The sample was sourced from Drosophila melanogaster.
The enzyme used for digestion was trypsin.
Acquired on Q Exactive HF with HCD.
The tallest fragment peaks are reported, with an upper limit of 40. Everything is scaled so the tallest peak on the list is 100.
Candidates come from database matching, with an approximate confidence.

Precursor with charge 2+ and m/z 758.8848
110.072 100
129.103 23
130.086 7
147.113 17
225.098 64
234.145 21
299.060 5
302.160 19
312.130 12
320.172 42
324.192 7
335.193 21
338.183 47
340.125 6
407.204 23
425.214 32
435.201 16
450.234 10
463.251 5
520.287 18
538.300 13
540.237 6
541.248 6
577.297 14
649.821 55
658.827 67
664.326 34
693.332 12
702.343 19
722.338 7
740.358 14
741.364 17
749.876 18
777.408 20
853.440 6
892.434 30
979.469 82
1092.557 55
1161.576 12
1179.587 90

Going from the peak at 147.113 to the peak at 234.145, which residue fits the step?
The gap is 87.032, which matches serine (S), residue mass 87.032.

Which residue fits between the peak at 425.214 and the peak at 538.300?
The gap is 113.086, which matches leucine or isoleucine (L/I), residue mass 113.084.

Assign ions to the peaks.
147.113	y1
234.145	y2
335.193	y3
463.251	y4
577.297	y5
664.326	y6
777.408	y7
892.434	y8
979.469	y9
1092.557	y10
1179.587	y11
658.827	y12++
702.343	y13++
338.183	b3
425.214	b4
538.300	b5
740.358	b7
853.440	b8
129.103	y1-H2O
130.086	y1-NH3
1161.576	y11-H2O
649.821	y12-H2O++
693.332	y13-H2O++
320.172	b3-H2O
407.204	b4-H2O
520.287	b5-H2O
749.876	prec-H2O++
225.098	internal-SH
312.130	internal-SHS
110.072	immonium H

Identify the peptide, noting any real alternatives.
ISHSLSDISNQTSK (0.99)

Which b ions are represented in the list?
b3, b4, b5, b7 and b8.

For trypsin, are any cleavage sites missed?
Zero missed sites.

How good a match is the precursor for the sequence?
From the calculated m/z, 758.8837, an error of +1.4 ppm follows.